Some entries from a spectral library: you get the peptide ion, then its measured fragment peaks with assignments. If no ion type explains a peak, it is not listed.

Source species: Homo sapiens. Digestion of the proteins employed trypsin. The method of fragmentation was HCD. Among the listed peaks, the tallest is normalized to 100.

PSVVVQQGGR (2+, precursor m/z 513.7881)
157.10/31.6 "a2"
158.09/9.2 "y1-NH3"
167.08/35.4 "b2-H2O"
171.15/9.6 "int. VV-CO"
175.12/47.0 "y1"
185.09/60.6 "b2"
199.14/8.4 "int. VV"
266.15/45.2 "b3-H2O"
284.16/46.6 "b3"
289.16/10.7 "y3"
355.23/15.7 "a4"
383.23/19.5 "b4"
400.19/9.6 "y4-NH3"
417.22/15.2 "y4"
528.25/12.6 "y5-NH3"
545.28/41.8 "y5"
644.35/97.5 "y6"
743.42/100.0 "y7"
842.48/55.5 "y8"
929.52/88.9 "y9"
Posterior probability: 0.99

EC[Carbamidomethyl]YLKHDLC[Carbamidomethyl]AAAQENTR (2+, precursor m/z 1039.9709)
110.07/23.9 "immonium H"
136.08/77.8 "immonium Y"
158.09/4.7 "y1-NH3"
175.12/17.1 "y1"
242.19/14.6 "int. LK"
253.09/19.9 "int. HD"
262.09/6.8 "a2"
272.07/45.2 "b2-H2O"
276.17/5.7 "y2"
290.08/87.3 "b2"
296.11/5.1 "int. C[Carbamidomethyl]Y-CO"
324.10/8.0 "int. C[Carbamidomethyl]Y"
366.18/5.6 "int. HDL"
373.18/7.4 "y3-NH3"
381.19/5.0 "int. KHD"
390.21/19.9 "y3"
435.13/36.7 "b3-H2O"
437.18/5.0 "int. C[Carbamidomethyl]YL"
453.14/58.7 "b3"
494.27/5.6 "int. LKHD"
519.25/10.5 "y4"
526.21/5.0 "int. HDLC[Carbamidomethyl]"
538.23/4.2 "a4"
566.23/5.7 "b4"
647.31/13.3 "y5"
684.31/4.3 "y12-H2O(2+)"
693.31/20.0 "y12(2+)"
718.35/21.9 "y6"
757.36/13.7 "y13(2+)"
789.38/24.3 "y7"
813.37/31.1 "b6-H2O"
860.42/28.9 "y8"
895.44/4.6 "y15(2+)"
928.40/6.1 "b7-H2O"
946.41/10.7 "b7"
1020.45/44.2 "y9"
1030.97/14.7 "precursor-H2O(2+)"
1059.49/4.3 "b8"
1133.54/80.9 "y10"
1231.54/6.5 "y11-NH3"
1248.56/80.9 "y11"
1368.60/9.6 "y12-NH3"
1385.62/100.0 "y12"
1513.72/23.5 "y13"
Posterior probability: 0.99